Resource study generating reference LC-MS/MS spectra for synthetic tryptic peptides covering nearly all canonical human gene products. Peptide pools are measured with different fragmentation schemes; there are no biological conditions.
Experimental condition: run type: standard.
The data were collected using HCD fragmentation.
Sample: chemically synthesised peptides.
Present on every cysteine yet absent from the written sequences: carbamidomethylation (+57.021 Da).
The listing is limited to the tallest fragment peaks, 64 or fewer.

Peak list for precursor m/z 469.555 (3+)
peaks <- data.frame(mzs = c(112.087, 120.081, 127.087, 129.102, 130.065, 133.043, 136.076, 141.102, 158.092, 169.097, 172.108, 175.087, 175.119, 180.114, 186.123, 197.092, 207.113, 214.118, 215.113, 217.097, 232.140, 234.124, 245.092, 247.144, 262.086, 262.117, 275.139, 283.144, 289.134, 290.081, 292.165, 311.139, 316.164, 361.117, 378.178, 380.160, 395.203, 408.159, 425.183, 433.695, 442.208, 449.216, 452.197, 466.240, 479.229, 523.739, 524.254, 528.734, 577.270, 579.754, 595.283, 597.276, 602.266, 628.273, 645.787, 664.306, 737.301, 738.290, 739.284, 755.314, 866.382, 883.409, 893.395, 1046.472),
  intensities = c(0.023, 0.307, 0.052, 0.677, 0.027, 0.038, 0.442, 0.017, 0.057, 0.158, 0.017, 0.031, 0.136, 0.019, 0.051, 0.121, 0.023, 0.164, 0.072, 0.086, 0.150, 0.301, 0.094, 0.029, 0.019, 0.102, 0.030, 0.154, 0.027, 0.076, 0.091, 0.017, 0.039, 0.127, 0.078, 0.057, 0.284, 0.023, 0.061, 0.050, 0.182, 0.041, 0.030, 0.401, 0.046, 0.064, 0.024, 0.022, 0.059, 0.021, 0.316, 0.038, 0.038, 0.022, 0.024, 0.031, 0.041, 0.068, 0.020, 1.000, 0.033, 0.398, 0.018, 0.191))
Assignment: VNFYKCEAYGR
Posterior probability: 0.99
Monoisotopic mass: 1405.6449 Da; Precursor neutral mass: 1405.643 Da
Assignments: imm(R-NH3) 112.087; imm(F) 120.081; imm(C(cam)) 133.043; imm(Y) 136.076; y1-NH3 158.092; y1 175.119; a2 186.123; b2-NH3 197.092; b2 214.118; y2-NH3 215.113; y2 232.140; int NF-CO 234.124; int CE-CO 262.086; int NF 262.117; int FY-CO 283.144; int KC 289.134; int CE 290.081; int YK 292.165; int FY 311.139; int CEA 361.117; y3-NH3 378.178; y3 395.203; int NFY 425.183; y7-NH3^2 433.695; y7^2 442.208; y4-NH3 449.216; int YKC 452.197; y4 466.240; y8^2 523.739; b4 524.254; y5-H2O 577.270; b9-NH3^2 579.754; y5 595.283; y9^2 597.276; y10-NH3^2 645.787; y6-H2O 737.301; y6-NH3 738.290; y6 755.314; y7-NH3 866.382; y7 883.409; y8 1046.472